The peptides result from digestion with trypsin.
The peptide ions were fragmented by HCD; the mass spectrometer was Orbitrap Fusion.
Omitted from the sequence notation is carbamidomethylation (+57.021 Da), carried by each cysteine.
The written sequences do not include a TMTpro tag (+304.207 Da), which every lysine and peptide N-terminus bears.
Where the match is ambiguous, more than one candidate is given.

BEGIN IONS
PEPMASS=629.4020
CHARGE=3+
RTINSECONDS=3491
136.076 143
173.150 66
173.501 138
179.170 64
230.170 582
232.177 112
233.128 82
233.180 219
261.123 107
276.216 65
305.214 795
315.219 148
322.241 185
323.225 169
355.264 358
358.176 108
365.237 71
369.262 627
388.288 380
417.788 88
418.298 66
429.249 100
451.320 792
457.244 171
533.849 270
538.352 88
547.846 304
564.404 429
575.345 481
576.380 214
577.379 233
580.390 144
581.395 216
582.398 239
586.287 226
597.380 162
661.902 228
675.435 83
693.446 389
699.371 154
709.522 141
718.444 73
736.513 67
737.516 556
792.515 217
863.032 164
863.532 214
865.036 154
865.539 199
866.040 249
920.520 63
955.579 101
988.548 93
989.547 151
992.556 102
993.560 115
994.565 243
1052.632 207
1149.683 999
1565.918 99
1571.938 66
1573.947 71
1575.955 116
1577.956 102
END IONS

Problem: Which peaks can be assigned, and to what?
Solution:
451.320 → y1 +K
564.404 → y2 +L
693.446 → y3 +E
792.515 → y4 +V
955.579 → y5 +Y
1052.632 → y6 +P
1149.683 → y7 +P
575.345 → y7++
737.516 → b1 +K
369.262 → b1++
417.788 → b2++ +P
547.846 → b4++ +PY
597.380 → b5++ +V
661.902 → b6++ +E
718.444 → b7++ +L
675.435 → y3-H2O
709.522 → a1
233.128 → internal-PY-CO
261.123 → internal-PY
358.176 → internal-PPY
457.244 → internal-PPYV
586.287 → internal-PPYVE
699.371 → internal-PPYVEL
136.076 → imm. Y
305.214 → intact tag

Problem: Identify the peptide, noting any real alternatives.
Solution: KPPYVELK
Match probability: 99%